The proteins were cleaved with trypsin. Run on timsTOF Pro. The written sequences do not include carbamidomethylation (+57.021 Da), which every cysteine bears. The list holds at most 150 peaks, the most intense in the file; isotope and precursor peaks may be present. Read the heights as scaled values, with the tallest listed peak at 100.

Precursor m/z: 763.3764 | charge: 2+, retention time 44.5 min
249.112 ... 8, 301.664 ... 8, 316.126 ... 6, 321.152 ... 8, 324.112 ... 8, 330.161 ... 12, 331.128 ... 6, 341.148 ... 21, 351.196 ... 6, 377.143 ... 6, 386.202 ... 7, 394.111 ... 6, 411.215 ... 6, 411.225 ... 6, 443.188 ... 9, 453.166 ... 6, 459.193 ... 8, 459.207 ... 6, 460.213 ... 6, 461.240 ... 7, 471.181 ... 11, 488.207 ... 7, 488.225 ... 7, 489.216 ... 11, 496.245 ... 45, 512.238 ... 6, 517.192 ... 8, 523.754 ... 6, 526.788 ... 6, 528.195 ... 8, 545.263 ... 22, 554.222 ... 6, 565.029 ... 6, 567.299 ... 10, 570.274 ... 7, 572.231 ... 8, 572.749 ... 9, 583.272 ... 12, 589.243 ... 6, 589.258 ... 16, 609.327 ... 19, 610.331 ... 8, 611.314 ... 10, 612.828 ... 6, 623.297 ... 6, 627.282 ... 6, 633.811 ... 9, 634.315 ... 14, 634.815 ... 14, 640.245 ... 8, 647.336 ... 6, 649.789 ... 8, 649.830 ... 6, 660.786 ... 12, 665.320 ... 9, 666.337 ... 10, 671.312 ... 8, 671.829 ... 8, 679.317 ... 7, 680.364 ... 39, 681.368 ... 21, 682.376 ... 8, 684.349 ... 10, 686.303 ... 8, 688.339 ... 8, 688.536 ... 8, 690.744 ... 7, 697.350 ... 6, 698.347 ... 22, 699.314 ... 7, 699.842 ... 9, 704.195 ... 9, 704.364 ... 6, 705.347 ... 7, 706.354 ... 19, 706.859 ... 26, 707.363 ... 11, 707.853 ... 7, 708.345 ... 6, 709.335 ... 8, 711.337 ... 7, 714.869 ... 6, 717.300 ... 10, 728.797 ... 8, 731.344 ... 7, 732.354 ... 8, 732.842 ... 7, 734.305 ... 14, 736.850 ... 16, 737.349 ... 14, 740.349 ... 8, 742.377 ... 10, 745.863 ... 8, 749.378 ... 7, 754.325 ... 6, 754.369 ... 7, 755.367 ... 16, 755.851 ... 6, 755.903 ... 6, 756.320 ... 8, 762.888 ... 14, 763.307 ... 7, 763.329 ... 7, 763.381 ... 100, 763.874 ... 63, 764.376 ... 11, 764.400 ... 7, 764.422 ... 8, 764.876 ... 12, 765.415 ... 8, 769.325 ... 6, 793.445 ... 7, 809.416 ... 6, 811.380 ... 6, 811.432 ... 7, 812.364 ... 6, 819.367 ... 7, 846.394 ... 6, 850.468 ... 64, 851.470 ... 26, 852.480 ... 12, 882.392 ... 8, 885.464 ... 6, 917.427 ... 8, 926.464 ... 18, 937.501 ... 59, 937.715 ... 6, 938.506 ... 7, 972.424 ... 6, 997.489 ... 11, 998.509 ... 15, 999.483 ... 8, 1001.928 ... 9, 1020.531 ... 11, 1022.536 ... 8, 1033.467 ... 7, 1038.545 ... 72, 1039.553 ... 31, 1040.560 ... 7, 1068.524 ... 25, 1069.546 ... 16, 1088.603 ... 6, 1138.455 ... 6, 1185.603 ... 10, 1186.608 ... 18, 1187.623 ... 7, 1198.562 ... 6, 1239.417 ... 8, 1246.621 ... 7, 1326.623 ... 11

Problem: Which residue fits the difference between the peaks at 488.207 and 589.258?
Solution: Observed 101.051, residue mass 101.048, matched to threonine (T).

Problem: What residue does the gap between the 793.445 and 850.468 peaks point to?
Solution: Measured gap 57.023 versus residue mass 57.021: a match to glycine (G).

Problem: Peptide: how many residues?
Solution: Its length is 14 residues.

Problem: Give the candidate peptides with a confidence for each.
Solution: NPEFTSGLAIASYR
How sure: high, 99%

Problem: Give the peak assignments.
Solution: 321.152 y2-NH3 | 324.112 b3-NH3 | 460.213 a4 | 471.181 b4-NH3 | 488.207 b4 | 496.245 y4 | 572.231 b5-NH3 | 589.258 b5 | 609.327 y5 | 610.331 y5 13C | 680.364 y6 | 681.368 y6 13C | 682.376 y6 13C2 | 697.350 y13-H2O²⁺ | 706.354 y13²⁺ | 706.859 y13²⁺ 13C | 707.363 y13²⁺ 13C2 | 754.369 parent-H2O²⁺ | 763.381 parent²⁺ | 793.445 y7 | 846.394 b8 | 850.468 y8 | 851.470 y8 13C | 852.480 y8 13C2 | 917.427 b9 | 937.501 y9 | 938.506 y9 13C | 1020.531 y10-H2O | 1038.545 y10 | 1039.553 y10 13C | 1040.560 y10 13C2 | 1185.603 y11
Likely interfering peptide: TVEEAADLSLGYMK, 2+, precursor 763.87. Ions: 330.161 b3 | 611.314 y5 | 698.347 y6 | 811.432 y7 | 997.489 y9 | 1068.524 y10